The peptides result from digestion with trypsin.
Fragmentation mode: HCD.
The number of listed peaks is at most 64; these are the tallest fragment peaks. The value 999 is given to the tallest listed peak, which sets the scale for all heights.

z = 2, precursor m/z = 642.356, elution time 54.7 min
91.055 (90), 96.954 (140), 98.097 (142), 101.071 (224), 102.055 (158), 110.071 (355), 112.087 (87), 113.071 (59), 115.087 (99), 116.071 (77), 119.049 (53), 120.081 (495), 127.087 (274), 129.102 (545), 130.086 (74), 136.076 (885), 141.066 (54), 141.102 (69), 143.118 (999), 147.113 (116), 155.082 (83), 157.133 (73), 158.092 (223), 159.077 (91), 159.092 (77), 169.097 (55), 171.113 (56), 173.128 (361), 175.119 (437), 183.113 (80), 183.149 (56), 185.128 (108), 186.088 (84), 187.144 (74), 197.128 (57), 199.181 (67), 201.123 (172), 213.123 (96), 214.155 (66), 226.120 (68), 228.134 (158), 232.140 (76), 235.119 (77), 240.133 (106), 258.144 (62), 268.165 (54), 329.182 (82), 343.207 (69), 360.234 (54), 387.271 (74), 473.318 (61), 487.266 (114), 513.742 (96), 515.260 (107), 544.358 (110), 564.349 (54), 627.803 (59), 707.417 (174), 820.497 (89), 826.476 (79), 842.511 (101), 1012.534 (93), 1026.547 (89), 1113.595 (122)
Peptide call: (cam)-LSAEYVLLYR, highly likely, 85%
Mods: carbamidomethylation on the N-terminus
Chemical formula: C60H94N14O17
Theoretical neutral mass: 1282.6921 Da
Bonds covered: 6 of 9
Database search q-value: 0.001
Observed mass: 1282.697 Da
Residues whose order the peaks leave open: Y5-V6, L7-Y9
Assignments:
immonium E	102.055
immonium R-NH3	112.087
immonium Y	136.076
a1	143.118
y1-NH3	158.092
b1	171.113
y1	175.119
b2-H2O	240.133
b2	258.144
b3	329.182
y4	564.349
y6	826.476
y8	1026.547
y9	1113.595